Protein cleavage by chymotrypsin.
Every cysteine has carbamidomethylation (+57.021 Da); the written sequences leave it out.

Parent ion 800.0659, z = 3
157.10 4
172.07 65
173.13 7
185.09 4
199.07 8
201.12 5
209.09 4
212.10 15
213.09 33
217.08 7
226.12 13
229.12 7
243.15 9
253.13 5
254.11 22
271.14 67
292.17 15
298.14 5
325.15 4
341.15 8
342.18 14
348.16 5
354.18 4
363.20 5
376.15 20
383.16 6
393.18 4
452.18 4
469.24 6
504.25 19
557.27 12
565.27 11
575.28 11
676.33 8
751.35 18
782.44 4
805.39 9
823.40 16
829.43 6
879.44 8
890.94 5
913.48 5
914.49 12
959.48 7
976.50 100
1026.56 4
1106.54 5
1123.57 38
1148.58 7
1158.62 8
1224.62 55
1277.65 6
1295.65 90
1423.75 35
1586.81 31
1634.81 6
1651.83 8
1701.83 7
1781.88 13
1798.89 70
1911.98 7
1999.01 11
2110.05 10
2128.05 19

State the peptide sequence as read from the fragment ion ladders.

Charge 3+ and m/z 800.0659 put the neutral mass of the precursor at 2397.176 Da.

The y ions, taken from the C-terminus, build up from water plus a proton (19.018):
y ion 565.27: +546.25 = residues not identified by this step
y ion 751.35: +186.08 = W
y ion 879.44: +128.09 = K
y ion 976.50: +97.06 = P
y ion 1123.57: +147.07 = F
y ion 1224.62: +101.05 = T
y ion 1295.65: +71.03 = A
y ion 1423.75: +128.10 = K
y ion 1586.81: +163.06 = Y
y ion 1701.83: +115.02 = D
y ion 1798.89: +97.06 = P
y ion 1911.98: +113.09 = L/I
y ion 1999.01: +87.03 = S
y ion 2128.05: +129.04 = E
Between the last y ion and the whole peptide (MH+): 270.13 = a gap that could be N + R

b series read N-terminus first; origin at a proton (1.007):
b2 172.07: +171.06 = a gap that could be G + N
b3 271.14: +99.07 = V

So far the sequence reads [171.06 Da]VESLPDYKATFPKW[546.25 Da], with masses in place of the unread parts. Each L may be isoleucine.

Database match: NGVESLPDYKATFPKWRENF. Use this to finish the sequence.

NG accounts for the 171.06 gap (calc. 171.064).
RENF accounts for the 546.25 gap (calc. 546.255).
The whole peptide comes to 2397.175 Da, against 2397.176 measured.

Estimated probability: 0.99
Peak labels: 976.50 [y7] | 1295.65 [y10] | 1798.89 [y14] | 271.14 [b3] | 172.07 [b2] | 1224.62 [y9] | 1123.57 [y8] | 1423.75 [y11] | 213.09 [int(PD)] | 1586.81 [y12] | 254.11 [b3-NH3] | 376.15 [int(PDY)] | 504.25 [int(PDYK)] | 2128.05 [y17] | 751.35 [y5] | 292.17 [int(YK)] | 1781.88 [y14-NH3] | 565.27 [y4] | 575.28 [int(PDYKA)] | 1999.01 [y16] | 2110.05 [y17-H2O] | 243.15 [a3] | 879.44 [y6] | 676.33 [int(PDYKAT)] | 199.07 [int(ES-H2O)] | 1701.83 [y13] | 173.13 [int(SL-CO)] | 229.12 [int(VE)] | 959.48 [y7-NH3] | 1911.98 [y15] | 217.08 [int(ES)] | 383.16 [b4-NH3] | 1277.65 [y10-H2O] | 890.94 [y14-H2O++] | 201.12 [int(SL)] | 1106.54 [y8-NH3] | 253.13 [b3-H2O] | 363.20 [int(YKA)] | 157.10 [int(GV)] | 185.09 [int(PD-CO)]